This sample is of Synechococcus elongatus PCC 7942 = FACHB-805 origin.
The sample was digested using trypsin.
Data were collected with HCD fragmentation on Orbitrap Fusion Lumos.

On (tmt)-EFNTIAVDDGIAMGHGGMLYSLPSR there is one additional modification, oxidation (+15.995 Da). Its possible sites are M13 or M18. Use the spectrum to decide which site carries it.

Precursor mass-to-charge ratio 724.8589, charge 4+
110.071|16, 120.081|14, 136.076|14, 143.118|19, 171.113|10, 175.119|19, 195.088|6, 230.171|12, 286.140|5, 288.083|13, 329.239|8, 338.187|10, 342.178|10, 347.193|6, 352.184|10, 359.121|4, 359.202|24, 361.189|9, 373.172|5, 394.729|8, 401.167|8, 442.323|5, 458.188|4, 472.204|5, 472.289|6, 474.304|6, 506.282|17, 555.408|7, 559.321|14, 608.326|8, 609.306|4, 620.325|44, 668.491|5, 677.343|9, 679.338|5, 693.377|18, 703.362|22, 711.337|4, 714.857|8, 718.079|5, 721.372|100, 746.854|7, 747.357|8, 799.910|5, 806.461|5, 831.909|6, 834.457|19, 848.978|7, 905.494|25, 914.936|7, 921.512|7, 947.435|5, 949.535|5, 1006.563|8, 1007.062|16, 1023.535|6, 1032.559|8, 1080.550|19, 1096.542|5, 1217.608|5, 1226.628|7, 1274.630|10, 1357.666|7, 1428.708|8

It sits on M13: (tmt)-EFNTIAVDDGIAM(ox)GHGGMLYSLPSR. Putting the modification on M13 matches y11++ at 609.306, y9 at 1023.535 and y10 at 1080.550; putting it on M18 does not.

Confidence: very strong
Peak assignments:
175.119,y1
472.289,y4
559.321,y5
1023.535,y9
1080.550,y10
1217.608,y11
609.306,y11++
1274.630,y12
711.337,y13++
746.854,y14++
831.909,y16++
506.282,b2
620.325,b3
721.372,b4
834.457,b5
905.494,b6
342.178,y3-NH3
1357.666,y13-CH4SO
679.338,y13-CH4SO++
1428.708,y14-CH4SO
714.857,y14-CH4SO++
799.910,y16-CH4SO++
703.362,b4-H2O
693.377,a4
806.461,a5
143.118,int. AV-CO
171.113,int. AV
195.088,int. GH
286.140,int. AVD
288.083,int. DDG
401.167,int. AVDD
110.071,immonium H
120.081,immonium F
136.076,immonium Y
230.171,whole tag
747.357,y14++ iso1